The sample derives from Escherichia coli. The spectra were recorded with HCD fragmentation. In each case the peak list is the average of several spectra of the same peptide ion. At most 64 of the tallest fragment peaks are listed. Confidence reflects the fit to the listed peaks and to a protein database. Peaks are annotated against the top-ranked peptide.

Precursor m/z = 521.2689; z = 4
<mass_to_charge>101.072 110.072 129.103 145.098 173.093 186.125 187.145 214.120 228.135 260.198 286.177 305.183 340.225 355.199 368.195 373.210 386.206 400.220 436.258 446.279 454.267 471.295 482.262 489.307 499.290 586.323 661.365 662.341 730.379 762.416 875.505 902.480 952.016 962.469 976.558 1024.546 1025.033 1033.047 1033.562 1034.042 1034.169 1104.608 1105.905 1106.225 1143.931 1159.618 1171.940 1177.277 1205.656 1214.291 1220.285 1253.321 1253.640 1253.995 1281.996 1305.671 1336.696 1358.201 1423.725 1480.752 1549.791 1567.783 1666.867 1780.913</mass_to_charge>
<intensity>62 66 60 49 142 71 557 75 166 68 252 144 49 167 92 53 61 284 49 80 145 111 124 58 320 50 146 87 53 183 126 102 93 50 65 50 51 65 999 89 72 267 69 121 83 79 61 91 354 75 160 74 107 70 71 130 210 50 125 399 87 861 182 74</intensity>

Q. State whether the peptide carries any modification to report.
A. Yes. Modification list: oxidation on M9.

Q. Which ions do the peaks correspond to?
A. Imm-Q 101.072 | y1-18 129.103 | a2 145.098 | b2 173.093 | y2 260.198 | b3 286.177 | internal GTLT 373.210 | b4 400.220 | y3 446.279 | a5 471.295 | b5-17 482.262 | b5 499.290 | b6 586.323 | y5 661.365 | b8 730.379 | y6 762.416 | y7 875.505 | y8 976.558 | y9 1033.562 | y10 1104.608 | y11 1205.656

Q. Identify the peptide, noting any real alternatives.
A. TALNVSGSM(+15.99)TAGTLTSQWLK
Confidence in the match: 0.99

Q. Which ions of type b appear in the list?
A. b2, b3, b4, b5, b6 and b8.

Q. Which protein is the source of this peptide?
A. L-cystine transporter TcyP (tcyP, P77529), residues 426 to 445.